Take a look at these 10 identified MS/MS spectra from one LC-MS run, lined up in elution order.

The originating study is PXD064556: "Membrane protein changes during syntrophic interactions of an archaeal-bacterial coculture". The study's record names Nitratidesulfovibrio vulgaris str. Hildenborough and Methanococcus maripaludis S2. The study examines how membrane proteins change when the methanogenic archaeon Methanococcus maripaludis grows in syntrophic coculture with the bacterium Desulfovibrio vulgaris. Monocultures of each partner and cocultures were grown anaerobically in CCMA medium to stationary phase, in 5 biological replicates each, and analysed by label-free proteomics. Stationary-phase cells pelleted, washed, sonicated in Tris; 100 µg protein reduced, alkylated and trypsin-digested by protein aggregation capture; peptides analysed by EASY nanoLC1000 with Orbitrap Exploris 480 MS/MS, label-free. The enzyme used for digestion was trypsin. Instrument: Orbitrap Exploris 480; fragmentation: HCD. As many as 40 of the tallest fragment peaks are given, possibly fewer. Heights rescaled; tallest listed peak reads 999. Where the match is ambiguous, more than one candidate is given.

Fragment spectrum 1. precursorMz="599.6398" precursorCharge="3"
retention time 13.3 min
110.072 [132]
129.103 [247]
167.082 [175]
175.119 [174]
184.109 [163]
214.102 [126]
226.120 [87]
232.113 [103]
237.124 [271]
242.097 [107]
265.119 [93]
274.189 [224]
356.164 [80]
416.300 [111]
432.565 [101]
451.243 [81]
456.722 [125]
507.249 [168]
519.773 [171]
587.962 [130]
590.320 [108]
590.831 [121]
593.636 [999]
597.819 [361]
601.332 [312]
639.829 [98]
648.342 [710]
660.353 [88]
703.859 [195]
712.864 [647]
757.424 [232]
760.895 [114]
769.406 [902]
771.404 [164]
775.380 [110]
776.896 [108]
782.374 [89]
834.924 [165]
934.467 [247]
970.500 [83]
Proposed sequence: QMLETGVHFGHQTRR (near certain)
Modifications: none | Protein: Small ribosomal subunit protein uS2 (rpsB, Q72DQ5)
Peak identities:
110.072 → immonium H
175.119 → y1
232.113 → a2
242.097 → b2-H2O
356.164 → b3-NH3
451.243 → y7++
519.773 → y8++
593.636 → precursor-H2O+++
597.819 → y10++
639.829 → y11-NH3++
648.342 → y11++
703.859 → y12-H2O++
712.864 → y12++
760.895 → y13-NH3++
769.406 → y13++
834.924 → y14++

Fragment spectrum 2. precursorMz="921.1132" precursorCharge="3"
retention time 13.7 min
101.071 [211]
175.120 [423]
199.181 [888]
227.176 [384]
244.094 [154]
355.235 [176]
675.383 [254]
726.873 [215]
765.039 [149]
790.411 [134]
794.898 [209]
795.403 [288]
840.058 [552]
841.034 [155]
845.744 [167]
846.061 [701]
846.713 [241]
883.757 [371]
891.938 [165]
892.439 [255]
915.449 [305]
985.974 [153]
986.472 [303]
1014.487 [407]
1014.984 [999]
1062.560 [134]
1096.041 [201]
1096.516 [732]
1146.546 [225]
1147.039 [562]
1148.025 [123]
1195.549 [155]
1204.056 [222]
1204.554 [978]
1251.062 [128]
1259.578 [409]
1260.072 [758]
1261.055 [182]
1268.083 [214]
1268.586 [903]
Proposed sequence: IIQDTYGGMGHHGGGAFSGKDASKVDR (very likely)
Modifications: none | Protein: S-adenosylmethionine synthase (metK, Q729A3)
Peak identities:
101.071 → immonium Q
175.120 → y1
199.181 → a2
227.176 → b2
355.235 → b3
675.383 → y6
790.411 → y7
794.898 → y16++
795.403 → y16++ 13C
891.938 → y18++
892.439 → y18++ 13C
915.449 → precursor-NH3+++
985.974 → y20++
986.472 → b20++
1014.487 → y21++
1062.560 → y10
1146.546 → y23++
1147.039 → y23++ 13C
1195.549 → y24-NH3++
1204.056 → y24++
1259.578 → y25-NH3++
1260.072 → y25-NH3++ 13C
1268.083 → y25++

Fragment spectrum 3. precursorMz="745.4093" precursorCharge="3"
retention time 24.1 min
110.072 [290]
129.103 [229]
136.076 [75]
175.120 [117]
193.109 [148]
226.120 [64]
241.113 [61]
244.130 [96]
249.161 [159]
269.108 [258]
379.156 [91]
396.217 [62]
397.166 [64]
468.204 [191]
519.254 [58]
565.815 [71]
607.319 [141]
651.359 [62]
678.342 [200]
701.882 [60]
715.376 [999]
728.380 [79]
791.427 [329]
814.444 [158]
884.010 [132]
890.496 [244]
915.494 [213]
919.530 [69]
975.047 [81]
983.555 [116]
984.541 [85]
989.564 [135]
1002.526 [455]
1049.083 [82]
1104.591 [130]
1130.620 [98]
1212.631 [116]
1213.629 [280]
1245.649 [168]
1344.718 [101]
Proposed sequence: HMQAPLIVVDKSTVPVGTADR (near certain)
Modifications: none | Protein: UDP-glucose 6-dehydrogenase (ugd, Q72AT3)
Peak identities:
110.072 → immonium H
175.120 → y1
241.113 → a2
244.130 → internal DK
269.108 → b2
379.156 → b3-H2O
396.217 → b7++
397.166 → b3
468.204 → b4
519.254 → y5
565.815 → y11++
651.359 → b12-H2O++
678.342 → b6
701.882 → b13-H2O++
715.376 → y7
791.427 → b7
814.444 → y8
884.010 → y17++
890.496 → b8
915.494 → y9
919.530 → y18++
975.047 → y19-NH3++
983.555 → y19++
989.564 → b9
1002.526 → y10
1049.083 → y20++
1104.591 → b10
1130.620 → y11
1245.649 → y12
1344.718 → y13

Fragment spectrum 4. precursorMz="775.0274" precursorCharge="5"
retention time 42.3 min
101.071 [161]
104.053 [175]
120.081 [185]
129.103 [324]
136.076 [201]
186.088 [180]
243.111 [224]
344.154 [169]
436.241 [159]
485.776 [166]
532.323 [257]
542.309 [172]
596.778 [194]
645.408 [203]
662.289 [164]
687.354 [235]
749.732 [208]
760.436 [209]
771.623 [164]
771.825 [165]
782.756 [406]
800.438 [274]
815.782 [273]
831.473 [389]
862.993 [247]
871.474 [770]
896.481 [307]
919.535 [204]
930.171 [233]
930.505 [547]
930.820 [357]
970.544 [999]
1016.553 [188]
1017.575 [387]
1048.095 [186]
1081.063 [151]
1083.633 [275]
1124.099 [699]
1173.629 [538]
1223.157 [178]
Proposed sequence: KAMLQDIAVLTGGQVVSEDMGIKLENISVADLGTAKR (very likely)
Modifications: none | Protein: Chaperonin GroEL (groEL, Q72AL6)
Peak identities:
101.071 → immonium Q
104.053 → immonium M
186.088 → internal GQ
243.111 → internal GGQ
436.241 → b8++
485.776 → b9++
532.323 → y5
645.408 → y6
687.354 → b6
749.732 → y21+++
760.436 → y7
771.623 → precursor-NH3^5
771.825 → precursor-NH3^5 13C
782.756 → y22+++
800.438 → b7
815.782 → y23+++
831.473 → y8
871.474 → b8
896.481 → y26+++
970.544 → b9
1017.575 → y10
1083.633 → b10
1124.099 → y21++
1173.629 → y22++
1223.157 → y23++

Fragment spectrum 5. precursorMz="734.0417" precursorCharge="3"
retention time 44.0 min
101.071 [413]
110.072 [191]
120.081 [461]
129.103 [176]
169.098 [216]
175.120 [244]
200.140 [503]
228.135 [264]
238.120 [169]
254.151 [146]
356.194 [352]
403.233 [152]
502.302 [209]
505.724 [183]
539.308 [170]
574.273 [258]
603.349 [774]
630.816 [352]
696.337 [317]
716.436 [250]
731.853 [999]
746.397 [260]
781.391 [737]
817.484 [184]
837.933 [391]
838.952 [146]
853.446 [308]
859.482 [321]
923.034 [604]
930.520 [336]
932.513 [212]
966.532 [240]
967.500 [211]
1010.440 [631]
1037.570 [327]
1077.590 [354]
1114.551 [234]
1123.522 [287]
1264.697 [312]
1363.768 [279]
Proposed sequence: LGWSHGDQEIFALEELVEK (very likely)
Modifications: none | Protein: Glutamate--tRNA ligase (gltX, Q728Q1)
Peak identities:
101.071 → immonium Q
110.072 → immonium H
120.081 → immonium F
129.103 → y1-H2O
505.724 → b9++
746.397 → y6
859.482 → y7
930.520 → y8
1010.440 → b9
1077.590 → y9
1123.522 → b10
Probably co-isolated: NLQPALTVVNLALWQHVAGR, 3+, precursor 734.09. Ions: y1 175.120, b2 228.135, b3 356.194, y5 539.308, y7 853.446, y8 966.532, y9 1037.570, y11 1264.697, y12 1363.768

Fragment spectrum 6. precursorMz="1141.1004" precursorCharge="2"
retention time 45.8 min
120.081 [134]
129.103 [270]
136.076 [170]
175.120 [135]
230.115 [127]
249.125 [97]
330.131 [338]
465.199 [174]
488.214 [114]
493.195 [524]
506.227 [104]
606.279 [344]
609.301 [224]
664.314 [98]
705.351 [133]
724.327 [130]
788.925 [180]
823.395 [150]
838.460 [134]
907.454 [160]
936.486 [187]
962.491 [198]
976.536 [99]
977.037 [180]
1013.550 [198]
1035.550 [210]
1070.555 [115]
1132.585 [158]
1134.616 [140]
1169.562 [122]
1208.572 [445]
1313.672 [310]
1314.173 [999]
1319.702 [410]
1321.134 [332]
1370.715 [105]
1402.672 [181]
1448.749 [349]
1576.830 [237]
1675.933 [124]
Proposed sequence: DVDYIVKEGQVVIVDEFTGR (near certain)
Modifications: none | Protein: Protein translocase subunit SecA (secA, Q72DV4)
Peak identities:
120.081 → immonium F
136.076 → immonium Y
175.120 → y1
249.125 → internal FT
330.131 → b3
465.199 → a4
493.195 → b4
606.279 → b5
609.301 → y5
705.351 → b6
724.327 → y6
788.925 → y14++
823.395 → y7
838.460 → y15++
936.486 → y8
962.491 → b8
976.536 → y17++
977.037 → y17++ 13C
1035.550 → y9
1132.585 → precursor-NH3++
1134.616 → y10
1319.702 → y12
1448.749 → y13
1576.830 → y14
1675.933 → y15

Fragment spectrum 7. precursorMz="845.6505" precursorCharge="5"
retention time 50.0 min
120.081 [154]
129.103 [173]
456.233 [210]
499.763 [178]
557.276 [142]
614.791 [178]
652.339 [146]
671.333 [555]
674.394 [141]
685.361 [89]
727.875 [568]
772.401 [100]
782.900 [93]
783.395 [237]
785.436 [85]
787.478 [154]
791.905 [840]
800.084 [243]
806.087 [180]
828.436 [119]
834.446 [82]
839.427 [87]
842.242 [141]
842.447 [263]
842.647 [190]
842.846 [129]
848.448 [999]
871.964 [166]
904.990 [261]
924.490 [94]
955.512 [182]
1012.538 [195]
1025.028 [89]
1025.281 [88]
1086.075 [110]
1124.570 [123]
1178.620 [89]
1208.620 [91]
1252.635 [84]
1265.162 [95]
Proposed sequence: KPYSVVLFDEVEKAHPDVFNTLLQILDDGRLTDSHGR (very likely)
Modifications: none | Protein: Chaperone protein ClpB (clpB, Q72AW6)
Peak identities:
120.081 → immonium F
456.233 → y4
499.763 → y9++
557.276 → y10++
614.791 → y11++
652.339 → b17+++
671.333 → y12++
674.394 → b6
685.361 → b18+++
727.875 → y13++
772.401 → b20+++
782.900 → y14-H2O++
783.395 → y14-NH3++
787.478 → b7
791.905 → y14++
806.087 → b21+++
842.242 → precursor-NH3^5
842.447 → precursor-NH3^5 13C
842.647 → precursor-NH3^5 13C2
842.846 → precursor-NH3^5 13C3
848.448 → y15++
871.964 → b15++
904.990 → y16++
955.512 → y17++
1012.538 → y18++
1086.075 → y19++
1178.620 → b10
1208.620 → b21++
1265.162 → b22++

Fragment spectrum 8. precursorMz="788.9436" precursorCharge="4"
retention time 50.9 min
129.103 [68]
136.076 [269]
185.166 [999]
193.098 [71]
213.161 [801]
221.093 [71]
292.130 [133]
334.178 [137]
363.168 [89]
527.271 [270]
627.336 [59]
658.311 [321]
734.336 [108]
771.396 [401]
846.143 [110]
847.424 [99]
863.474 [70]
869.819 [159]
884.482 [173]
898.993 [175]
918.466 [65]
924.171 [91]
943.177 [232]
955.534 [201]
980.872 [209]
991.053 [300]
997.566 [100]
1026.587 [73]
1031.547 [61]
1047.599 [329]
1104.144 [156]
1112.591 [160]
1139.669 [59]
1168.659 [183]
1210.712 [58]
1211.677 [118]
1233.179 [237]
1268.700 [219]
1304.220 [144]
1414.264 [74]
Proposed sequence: IVIGYAAEEILALAEKEKVDLIIMGTHGR (near certain)
Modifications: none | Protein: Universal stress protein (DVU_1030, Q72D99)
Peak identities:
136.076 → immonium Y
185.166 → a2
193.098 → internal GY-CO
213.161 → b2
221.093 → internal GY
292.130 → internal GYA
334.178 → internal IGY
363.168 → internal GYAA
527.271 → y5
658.311 → y6
771.396 → y7
846.143 → y23+++
863.474 → y15++
869.819 → y24+++
884.482 → y8
898.993 → y16++
924.171 → y25+++
943.177 → y26+++
955.534 → y17++
980.872 → y27+++
991.053 → y18++
997.566 → y9
1047.599 → y19++
1104.144 → y20++
1112.591 → y10
1168.659 → y21++
1233.179 → y22++
1268.700 → y23++
1304.220 → y24++
1414.264 → y26++

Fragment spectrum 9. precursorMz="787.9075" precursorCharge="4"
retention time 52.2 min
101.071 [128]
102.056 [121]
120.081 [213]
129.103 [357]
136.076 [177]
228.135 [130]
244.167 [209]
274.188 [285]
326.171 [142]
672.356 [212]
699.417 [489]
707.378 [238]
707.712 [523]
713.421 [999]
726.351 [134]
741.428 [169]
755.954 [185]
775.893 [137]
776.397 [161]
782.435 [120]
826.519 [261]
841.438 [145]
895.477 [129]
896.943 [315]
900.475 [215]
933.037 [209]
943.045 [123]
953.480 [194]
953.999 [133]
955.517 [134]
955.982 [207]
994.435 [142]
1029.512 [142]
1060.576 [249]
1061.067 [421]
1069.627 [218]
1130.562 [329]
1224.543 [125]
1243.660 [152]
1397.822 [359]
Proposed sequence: RGMDFGSSGVTEKVVNQLLTELDGLEEPK (very likely)
Modifications: none | Protein: CDC48 cell division cycle protein family member (MMP0176, Q6M0U2)
Peak identities:
101.071 → immonium Q
102.056 → immonium E
120.081 → immonium F
129.103 → y1-H2O
244.167 → y2
672.356 → y6
707.378 → b20+++
707.712 → b20+++ 13C
726.351 → b14++
775.893 → b15++
776.397 → b15++ 13C
896.943 → b17++
900.475 → y8
953.480 → b18++
994.435 → b10
1029.512 → y9
1130.562 → y10
1224.543 → b12
1243.660 → y11

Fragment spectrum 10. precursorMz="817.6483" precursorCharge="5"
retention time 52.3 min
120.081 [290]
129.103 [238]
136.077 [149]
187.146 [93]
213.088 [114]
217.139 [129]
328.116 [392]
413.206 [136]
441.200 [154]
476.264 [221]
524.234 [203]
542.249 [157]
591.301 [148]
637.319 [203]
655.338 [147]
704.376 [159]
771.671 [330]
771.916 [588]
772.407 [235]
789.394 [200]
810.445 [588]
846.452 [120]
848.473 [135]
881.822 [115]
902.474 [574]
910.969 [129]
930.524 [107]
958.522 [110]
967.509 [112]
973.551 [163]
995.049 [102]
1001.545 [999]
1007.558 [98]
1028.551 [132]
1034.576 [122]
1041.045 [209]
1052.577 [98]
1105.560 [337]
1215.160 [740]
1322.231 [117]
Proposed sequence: AFIERGDLVPDDITIPMVLETLKSKGANGWLLDGFPR (very likely)
Modifications: none | Protein: Adenylate kinase (adk, Q72AR0)
Peak identities:
120.081 → immonium F
213.088 → internal PD
328.116 → internal PDD
441.200 → internal PDDI
476.264 → y4
542.249 → internal PDDIT
655.338 → internal PDDITI
704.376 → y6
789.394 → b7
810.445 → y22+++
881.822 → y24+++
902.474 → b8
930.524 → y17++
973.551 → a9
1001.545 → b9
1028.551 → y28+++
1215.160 → y22++
1322.231 → y24++